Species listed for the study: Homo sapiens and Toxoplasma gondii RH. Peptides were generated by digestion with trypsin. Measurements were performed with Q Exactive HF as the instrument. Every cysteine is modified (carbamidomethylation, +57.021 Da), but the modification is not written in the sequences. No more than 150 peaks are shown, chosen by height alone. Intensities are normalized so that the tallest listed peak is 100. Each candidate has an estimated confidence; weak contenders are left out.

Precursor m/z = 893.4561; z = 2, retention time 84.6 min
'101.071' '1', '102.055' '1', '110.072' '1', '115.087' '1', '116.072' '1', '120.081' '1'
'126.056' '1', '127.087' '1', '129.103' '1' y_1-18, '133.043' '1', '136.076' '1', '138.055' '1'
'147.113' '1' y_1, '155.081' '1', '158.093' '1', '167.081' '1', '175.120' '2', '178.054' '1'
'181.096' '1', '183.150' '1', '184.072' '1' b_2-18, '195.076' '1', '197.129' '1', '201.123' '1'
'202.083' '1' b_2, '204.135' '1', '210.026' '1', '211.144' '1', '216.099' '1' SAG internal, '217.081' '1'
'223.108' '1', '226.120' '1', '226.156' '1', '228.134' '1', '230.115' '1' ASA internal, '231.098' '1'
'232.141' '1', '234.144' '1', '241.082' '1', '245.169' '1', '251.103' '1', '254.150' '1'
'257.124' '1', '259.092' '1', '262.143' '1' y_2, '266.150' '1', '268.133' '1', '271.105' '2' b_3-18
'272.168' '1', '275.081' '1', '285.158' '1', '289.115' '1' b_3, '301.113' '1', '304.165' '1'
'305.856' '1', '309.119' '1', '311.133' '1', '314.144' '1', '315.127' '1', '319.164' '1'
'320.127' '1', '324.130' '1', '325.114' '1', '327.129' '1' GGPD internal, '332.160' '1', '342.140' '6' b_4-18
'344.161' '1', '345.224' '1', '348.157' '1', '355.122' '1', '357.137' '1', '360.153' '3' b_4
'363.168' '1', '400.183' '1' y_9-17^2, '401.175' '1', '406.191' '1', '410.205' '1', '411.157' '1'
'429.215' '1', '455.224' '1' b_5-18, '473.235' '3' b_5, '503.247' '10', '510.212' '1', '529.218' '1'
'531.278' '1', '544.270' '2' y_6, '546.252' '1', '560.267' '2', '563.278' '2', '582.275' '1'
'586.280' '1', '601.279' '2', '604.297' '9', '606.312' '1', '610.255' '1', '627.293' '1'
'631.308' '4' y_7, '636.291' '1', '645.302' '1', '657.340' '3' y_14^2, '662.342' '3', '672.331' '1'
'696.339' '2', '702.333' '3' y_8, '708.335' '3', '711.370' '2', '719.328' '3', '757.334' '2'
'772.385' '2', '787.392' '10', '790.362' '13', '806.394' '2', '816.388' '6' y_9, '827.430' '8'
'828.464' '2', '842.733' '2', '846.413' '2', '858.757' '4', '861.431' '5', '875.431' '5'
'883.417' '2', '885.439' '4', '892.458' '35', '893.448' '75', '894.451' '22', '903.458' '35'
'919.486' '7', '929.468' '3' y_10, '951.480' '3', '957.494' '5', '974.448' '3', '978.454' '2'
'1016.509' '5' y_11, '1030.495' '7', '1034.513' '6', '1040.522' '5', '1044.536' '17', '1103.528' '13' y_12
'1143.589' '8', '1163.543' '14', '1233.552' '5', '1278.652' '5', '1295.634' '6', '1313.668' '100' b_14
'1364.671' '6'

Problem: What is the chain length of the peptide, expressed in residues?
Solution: It contains 19 residues.

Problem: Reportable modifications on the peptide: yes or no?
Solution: No, there is none to report.

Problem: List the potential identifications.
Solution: SNSAIPLSSLNASAGGPDK (0.99)

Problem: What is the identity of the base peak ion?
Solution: The identity of the m/z 1313.668 peak is b_14: the first 14 residues (SNSAIPLSSLNASA), charge 1+.

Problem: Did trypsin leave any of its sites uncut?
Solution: No missed cleavages.

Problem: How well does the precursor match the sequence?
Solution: The calculated value is m/z 893.4525, and the resulting error is +4.0 ppm.